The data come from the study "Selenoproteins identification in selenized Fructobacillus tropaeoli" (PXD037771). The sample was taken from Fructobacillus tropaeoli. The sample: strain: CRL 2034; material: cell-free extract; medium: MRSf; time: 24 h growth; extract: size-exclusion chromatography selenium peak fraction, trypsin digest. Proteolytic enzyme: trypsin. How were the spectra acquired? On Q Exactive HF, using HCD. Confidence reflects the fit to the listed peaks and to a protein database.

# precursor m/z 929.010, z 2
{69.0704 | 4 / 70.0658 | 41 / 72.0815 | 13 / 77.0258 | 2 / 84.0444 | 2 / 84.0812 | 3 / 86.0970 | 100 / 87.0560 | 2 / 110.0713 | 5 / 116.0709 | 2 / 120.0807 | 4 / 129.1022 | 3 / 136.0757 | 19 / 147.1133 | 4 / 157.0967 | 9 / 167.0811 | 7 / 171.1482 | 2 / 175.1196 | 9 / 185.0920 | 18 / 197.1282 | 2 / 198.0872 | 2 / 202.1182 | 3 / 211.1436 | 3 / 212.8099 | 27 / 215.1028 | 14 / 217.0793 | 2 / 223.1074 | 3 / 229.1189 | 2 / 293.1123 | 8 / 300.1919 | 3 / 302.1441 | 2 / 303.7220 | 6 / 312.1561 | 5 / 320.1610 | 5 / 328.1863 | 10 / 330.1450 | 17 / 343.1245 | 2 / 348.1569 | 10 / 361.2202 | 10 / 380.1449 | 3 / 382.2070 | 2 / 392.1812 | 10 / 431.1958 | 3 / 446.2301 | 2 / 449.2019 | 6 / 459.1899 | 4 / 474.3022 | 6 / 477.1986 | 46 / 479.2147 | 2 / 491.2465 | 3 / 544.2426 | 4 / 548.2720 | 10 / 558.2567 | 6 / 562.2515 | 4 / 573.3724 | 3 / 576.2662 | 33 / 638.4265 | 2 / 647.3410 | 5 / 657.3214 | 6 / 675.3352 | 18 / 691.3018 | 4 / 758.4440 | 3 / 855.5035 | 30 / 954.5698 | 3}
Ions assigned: 175.1196 [y1+ +R], 361.2202 [y3+ +SV], 474.3022 [y4+ +I], 573.3724 [y5+ +V], 758.4440 [y7+ +GQ], 855.5035 [y8+ +P], 954.5698 [y9+ +V], 215.1028 [b2+ +VD], 328.1863 [b3+ +I], 675.3352 [b6+ +PSY], 657.3214 [b6-H2O+], 300.1919 [a3+], 647.3410 [a6+], 157.0967 [int. PS-CO], 167.0811 [int. PS-H2O], 185.0920 [int. PS], 197.1282 [int. VP], 211.1436 [int. IP], 229.1189 [int. DI], 293.1123 [int. YE], 330.1450 [int. PSY-H2O], 348.1569 [int. PSY], 380.1449 [int. SYE], 382.2070 [int. VPGQ], 392.1812 [int. YEV], 477.1986 [int. PSYE], 479.2147 [int. SYEV], 491.2465 [int. YEVV], 576.2662 [int. PSYEV], 70.0658 [imm(P)], 72.0815 [imm(V)], 84.0444 [imm(E-H2O)], 86.0970 [imm(L/I)], 136.0757 [imm(Y)]
Possible identities:
1) VDIPSYEVVPGQVISVR 99%
Modifications: none
Chemical formula: C84H137N21O26
Share of listed intensity explained: 78%
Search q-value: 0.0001
Taxon: Fructobacillus tropaeoli
Precursor neutral mass: 1856.005 Da
Order not shown by the fragments: V1-D2, P4-Y6, E7-V8, G11-Q12, S15-V16